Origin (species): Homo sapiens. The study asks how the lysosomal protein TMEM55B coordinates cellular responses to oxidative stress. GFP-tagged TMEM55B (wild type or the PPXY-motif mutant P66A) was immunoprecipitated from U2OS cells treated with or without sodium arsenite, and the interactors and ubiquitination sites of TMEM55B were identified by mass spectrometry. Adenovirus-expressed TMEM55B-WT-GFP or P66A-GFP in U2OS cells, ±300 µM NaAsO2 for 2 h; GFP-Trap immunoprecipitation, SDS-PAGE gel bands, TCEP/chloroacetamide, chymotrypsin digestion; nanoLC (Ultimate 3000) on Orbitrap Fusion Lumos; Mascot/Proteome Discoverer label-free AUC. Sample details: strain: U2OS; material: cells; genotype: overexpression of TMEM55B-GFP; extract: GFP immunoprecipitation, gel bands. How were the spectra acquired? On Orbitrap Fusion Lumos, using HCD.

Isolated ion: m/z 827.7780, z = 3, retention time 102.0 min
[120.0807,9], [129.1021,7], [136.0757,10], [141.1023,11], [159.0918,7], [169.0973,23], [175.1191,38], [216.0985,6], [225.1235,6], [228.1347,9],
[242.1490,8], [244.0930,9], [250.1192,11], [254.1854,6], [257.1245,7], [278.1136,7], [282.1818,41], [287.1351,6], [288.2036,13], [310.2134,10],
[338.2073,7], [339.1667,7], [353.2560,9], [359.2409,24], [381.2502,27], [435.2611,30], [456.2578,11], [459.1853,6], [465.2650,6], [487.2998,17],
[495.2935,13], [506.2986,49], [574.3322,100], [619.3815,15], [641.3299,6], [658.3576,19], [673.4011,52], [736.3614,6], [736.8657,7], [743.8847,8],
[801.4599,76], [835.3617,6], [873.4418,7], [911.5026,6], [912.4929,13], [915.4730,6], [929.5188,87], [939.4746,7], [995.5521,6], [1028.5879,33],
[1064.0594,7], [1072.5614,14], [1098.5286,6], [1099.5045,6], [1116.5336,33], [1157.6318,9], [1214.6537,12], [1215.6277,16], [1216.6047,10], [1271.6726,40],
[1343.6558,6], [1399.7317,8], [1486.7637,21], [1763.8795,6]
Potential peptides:
1. [Gln->pyro-Glu]-QLIPALVNYSQGGEVQQVSQAIR [0.99]
Modifications: cyclisation to pyroglutamate on the N-terminus; Molecular formula: C109H177N31O35; Precursor error: +4.0 ppm; From protein: Vacuolar protein sorting-associated protein 18 homolog (VPS18, Q9P253); Protein positions: 625-647; Protein's organism: Homo sapiens; Order not fixed by the main ion series: Q1-L2, N8-Y9
Ions assigned:
- y1, 175.1191
- y2, 288.2036
- y3, 359.2409
- y4, 487.2998
- y5, 574.3322
- y6, 673.4011
- y7, 801.4599
- y8, 929.5188
- y8^2+, 465.2650
- y9, 1028.5879
- y10, 1157.6318
- y11, 1214.6537
- y12, 1271.6726
- y13, 1399.7317
- y14, 1486.7637
- y14^2+, 743.8847
- y16, 1763.8795
- y20^2+, 1072.5614
- b2, 225.1235
- b3, 338.2073
- b4, 435.2611
- b5, 506.2986
- b6, 619.3815
- b9, 995.5521
- y8-H2O, 911.5026
- y8-NH3, 912.4929
- y8-H2O^2+, 456.2578
- y16-H2O^2+, 873.4418
- a3, 310.2134
- int. PA-CO, 141.1023
- int. PA, 169.0973
- int. SQ, 216.0985
- int. VQ, 228.1347
- int. GGE, 244.0930
- int. NY-CO, 250.1192
- int. QQ, 257.1245
- int. NY, 278.1136
- int. IPA, 282.1818
- int. SQA, 287.1351
- int. PALV, 381.2502
- int. PALVN, 495.2935
- int. PALVNY, 658.3576
- imm Y, 136.0757